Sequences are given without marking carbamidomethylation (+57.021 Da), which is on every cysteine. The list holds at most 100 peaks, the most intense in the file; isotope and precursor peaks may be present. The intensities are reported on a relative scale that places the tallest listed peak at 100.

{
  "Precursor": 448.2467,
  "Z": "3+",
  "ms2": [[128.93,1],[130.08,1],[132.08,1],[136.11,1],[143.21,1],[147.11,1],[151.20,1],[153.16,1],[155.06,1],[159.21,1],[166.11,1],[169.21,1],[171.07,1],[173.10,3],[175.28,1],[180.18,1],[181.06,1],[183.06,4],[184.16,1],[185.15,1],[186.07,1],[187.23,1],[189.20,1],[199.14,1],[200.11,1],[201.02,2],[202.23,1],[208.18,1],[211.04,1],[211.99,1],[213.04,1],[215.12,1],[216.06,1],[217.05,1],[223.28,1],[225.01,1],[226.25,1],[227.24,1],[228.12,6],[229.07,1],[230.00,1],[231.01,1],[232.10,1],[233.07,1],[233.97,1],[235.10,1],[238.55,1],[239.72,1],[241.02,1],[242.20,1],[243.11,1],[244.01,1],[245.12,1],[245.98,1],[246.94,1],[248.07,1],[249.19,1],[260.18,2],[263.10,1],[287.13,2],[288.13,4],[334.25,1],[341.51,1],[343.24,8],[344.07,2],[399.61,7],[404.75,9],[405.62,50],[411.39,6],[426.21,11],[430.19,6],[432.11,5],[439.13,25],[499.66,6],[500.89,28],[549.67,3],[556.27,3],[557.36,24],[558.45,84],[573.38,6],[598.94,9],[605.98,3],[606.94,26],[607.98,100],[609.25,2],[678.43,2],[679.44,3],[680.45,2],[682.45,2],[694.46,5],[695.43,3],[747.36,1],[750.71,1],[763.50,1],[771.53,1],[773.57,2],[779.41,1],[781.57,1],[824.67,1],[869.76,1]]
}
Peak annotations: {"573.38": "y5", "287.13": "y5(2+)", "500.89": "y10(2+)", "558.45": "y11(2+)", "607.98": "y12(2+)", "405.62": "y12(3+)", "228.12": "b3", "343.24": "b4", "556.27": "y5-NH3", "598.94": "y12-H2O(2+)", "439.13": "b6-H2O"}
Proposed peptide: GAVDGGLSIPHSTK[Label:2H(4)]
Conf.: fairly high, 90%
Could also be: none close
Modifications: a SILAC label on K14 | Mass error: -0.6 ppm | Explained intensity: 64% | Cleavages seen: 4 of 13 | From protein: Large ribosomal subunit protein uL18 (RPL5, P46777) | Residues: 165-178 | Taxon: Homo sapiens

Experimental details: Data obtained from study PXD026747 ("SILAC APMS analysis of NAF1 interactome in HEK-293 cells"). Organism: Homo sapiens. SILAC (light/medium/heavy) GFP-Trap IP, SDS-PAGE, ten gel slices, in-gel trypsin digestion, nanoLC on LTQ Orbitrap Elite, CID in ion trap. Cleaved with trypsin. Instrument of acquisition: LTQ Orbitrap Elite. Fragments were measured at unit resolution, so match them within 0.5 m/z.